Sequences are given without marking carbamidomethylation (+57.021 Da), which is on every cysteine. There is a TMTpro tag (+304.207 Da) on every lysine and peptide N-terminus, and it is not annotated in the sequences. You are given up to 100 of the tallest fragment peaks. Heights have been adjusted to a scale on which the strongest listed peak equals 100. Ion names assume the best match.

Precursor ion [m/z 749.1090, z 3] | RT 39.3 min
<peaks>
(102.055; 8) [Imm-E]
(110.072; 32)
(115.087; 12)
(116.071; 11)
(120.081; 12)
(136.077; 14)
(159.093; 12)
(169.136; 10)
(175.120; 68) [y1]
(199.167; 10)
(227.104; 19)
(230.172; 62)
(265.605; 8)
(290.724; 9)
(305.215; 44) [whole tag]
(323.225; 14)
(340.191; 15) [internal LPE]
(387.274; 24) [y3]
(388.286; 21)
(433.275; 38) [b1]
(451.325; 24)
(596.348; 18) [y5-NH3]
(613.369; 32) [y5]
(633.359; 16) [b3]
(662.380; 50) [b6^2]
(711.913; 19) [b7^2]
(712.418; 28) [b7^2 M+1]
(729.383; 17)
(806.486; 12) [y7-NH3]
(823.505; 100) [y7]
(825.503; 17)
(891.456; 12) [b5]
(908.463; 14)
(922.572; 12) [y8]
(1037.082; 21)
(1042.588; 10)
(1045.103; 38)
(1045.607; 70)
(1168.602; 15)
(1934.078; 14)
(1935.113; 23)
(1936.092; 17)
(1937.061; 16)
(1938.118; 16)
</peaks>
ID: QAEEEKVPLPELVR
Confidence: 0.99
Elemental formula: C88[13C]14H171N21[15N]4O30
Mass error: +3.4 ppm
Bond coverage: 8 of 13
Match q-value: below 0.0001
Source protein: Ubiquitin carboxyl-terminal hydrolase 5 (Usp5, P56399)
Observed mass: 2244.305 Da
Order not fixed by the main ion series: A2-E3, P8-L9, P10-E11, L12-V13

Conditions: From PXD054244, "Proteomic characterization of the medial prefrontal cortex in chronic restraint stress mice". Derived from Mus musculus. Experimental condition: material: medial prefrontal cortex. For digestion, trypsin was used. MS instrument: Orbitrap Fusion Lumos.